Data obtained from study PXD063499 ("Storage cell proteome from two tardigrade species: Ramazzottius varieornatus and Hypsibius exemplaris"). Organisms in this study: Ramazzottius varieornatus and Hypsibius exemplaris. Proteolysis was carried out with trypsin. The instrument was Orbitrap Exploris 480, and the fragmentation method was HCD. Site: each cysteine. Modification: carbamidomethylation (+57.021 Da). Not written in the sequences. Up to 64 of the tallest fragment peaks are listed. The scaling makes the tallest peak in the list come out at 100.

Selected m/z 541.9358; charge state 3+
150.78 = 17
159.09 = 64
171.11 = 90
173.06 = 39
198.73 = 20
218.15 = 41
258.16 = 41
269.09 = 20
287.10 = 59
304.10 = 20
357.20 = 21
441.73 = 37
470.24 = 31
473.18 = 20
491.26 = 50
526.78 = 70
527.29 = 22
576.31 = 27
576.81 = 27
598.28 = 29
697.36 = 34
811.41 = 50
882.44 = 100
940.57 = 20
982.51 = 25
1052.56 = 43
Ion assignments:
y8 882.44
internal-VA 171.11
y10²⁺ 526.78
imm(W) 159.09
b3 287.10
y9²⁺ 491.26
y7 811.41
y10 1052.56
y2 218.15
b2 173.06
y8²⁺ 441.73
y6 697.36
y4 470.24
y5 598.28
y11²⁺+i 576.81
y11²⁺ 576.31
internal-WVA 357.20
b4 473.18
b3-H2O 269.09
Peptide: DGNWVAVANVQHDAK
Estimated confidence: 0.99
Elemental formula: C70H106N22O23
Monoisotopic mass: 1622.7801 Da
Intensity explained: 84%
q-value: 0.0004
Source protein: Malate dehydrogenase, cytoplasmic (BV898_17938, A0A9X6RN12)
Residues: 207-221
Observed mass: 1622.786 Da
Order not fixed by the main ion series: D1-G2, H12-D13, A14-K15